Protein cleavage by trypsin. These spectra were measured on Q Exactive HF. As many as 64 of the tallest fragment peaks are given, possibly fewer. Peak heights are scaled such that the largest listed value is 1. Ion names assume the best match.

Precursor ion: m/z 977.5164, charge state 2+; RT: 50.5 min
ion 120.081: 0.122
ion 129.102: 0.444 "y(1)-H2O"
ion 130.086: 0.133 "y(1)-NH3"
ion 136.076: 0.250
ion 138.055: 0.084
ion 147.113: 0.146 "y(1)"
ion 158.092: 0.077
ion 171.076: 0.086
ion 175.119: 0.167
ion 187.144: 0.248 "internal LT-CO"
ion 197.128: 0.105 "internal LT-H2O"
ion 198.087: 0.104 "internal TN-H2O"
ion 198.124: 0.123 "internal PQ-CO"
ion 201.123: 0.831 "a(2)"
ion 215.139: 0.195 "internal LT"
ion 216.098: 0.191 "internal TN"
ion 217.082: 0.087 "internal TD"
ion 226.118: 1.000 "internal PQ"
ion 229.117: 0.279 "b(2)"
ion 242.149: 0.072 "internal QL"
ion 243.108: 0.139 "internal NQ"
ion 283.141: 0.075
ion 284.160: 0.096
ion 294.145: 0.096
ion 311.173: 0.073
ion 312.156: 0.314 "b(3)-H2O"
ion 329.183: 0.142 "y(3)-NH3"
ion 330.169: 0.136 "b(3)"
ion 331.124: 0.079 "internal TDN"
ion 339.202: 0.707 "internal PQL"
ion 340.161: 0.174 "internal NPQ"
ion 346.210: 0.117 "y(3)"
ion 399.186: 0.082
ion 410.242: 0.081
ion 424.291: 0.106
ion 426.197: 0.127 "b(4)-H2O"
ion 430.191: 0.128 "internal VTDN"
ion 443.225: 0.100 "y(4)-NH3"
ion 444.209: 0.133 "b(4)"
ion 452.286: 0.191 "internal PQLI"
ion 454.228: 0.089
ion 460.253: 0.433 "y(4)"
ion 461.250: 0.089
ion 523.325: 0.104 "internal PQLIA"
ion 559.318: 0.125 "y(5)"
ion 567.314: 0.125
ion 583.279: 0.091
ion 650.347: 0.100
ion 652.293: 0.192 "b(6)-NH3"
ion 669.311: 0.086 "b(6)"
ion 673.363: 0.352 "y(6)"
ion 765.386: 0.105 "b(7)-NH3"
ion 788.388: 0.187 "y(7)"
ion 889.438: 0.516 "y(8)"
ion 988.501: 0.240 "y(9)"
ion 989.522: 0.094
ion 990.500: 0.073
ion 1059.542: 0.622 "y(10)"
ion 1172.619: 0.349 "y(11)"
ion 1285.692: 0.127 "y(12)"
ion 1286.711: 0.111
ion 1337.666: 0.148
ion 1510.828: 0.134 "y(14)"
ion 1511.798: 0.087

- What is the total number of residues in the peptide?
  Residue count: 18.

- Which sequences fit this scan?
  DLTNPQLIAVTDNVNQAK [0.99]

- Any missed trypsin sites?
  Count: 0.